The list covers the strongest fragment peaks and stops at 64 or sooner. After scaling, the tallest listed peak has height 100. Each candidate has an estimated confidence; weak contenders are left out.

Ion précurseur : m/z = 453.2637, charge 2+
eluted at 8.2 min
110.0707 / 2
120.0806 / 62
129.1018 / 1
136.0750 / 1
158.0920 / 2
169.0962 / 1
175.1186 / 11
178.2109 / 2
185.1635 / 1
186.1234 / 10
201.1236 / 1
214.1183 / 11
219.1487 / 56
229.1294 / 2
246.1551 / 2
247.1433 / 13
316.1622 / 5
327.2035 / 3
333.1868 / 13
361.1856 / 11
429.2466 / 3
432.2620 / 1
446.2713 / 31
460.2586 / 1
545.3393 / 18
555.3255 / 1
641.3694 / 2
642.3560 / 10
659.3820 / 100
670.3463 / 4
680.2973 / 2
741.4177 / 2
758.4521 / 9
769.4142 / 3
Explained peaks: 120.0806 [Imm-F] | 158.0920 [y1-NH3] | 175.1186 [y1] | 186.1234 [internal-VN-CO] | 201.1236 [internal-IS] | 214.1183 [internal-VN] | 219.1487 [a2] | 246.1551 [y2] | 247.1433 [b2] | 316.1622 [y3-NH3] | 327.2035 [internal-NVI] | 333.1868 [y3] | 361.1856 [b3] | 429.2466 [y4-NH3] | 432.2620 [a4] | 446.2713 [y4] | 460.2586 [b4] | 545.3393 [y5] | 555.3255 [b5-H2O] | 641.3694 [y6-H2O] | 642.3560 [b6-H2O] | 659.3820 [y6] | 741.4177 [y7-NH3] | 758.4521 [y7]
Leading candidate: FVNVISAR, probability 99%
Calculated mass: 904.5131 Da | Precursor mass error: -0.2 ppm | Share of listed intensity explained: 95% | Bonds covered: 7 of 7 | Measured neutral mass: 904.513 Da

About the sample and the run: Peptides were generated by digestion with trypsin. Measured on Orbitrap Fusion Lumos.